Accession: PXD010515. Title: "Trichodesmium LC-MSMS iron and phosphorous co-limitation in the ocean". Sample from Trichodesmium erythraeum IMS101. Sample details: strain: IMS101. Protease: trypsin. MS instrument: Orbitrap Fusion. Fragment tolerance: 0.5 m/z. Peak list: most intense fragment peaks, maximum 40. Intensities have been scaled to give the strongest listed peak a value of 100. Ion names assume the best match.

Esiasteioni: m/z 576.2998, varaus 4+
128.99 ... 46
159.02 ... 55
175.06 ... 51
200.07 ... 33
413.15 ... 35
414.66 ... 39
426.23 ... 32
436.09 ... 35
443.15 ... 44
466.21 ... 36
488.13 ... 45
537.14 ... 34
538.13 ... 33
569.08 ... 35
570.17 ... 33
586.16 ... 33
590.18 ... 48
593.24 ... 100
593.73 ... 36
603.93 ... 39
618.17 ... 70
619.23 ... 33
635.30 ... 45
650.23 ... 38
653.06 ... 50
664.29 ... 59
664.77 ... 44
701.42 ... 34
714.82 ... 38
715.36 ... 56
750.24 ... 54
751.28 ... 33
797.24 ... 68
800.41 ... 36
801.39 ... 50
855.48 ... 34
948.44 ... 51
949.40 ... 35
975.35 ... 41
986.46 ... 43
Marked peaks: {"175.06": "y1", "800.41": "y7", "986.46": "y9", "664.29": "y12^2", "414.66": "b6^2", "975.35": "b7", "488.13": "b7^2"}
Best hit: YLHHYNFPPFSVGETKPLR (0.90)
Chemical formula: C110H156N28O27
Theoretical neutral mass: 2301.1695 Da
Share of listed intensity explained: 18%
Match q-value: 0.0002
From protein: Polyribonucleotide nucleotidyltransferase (pnp, Q115K2)
Residues: 386-404
Protein's organism: Trichodesmium erythraeum
Observed mass: 2301.170 Da
Order not shown by the fragments: Y1-N6, P8-F10, S11-V12, G13-L18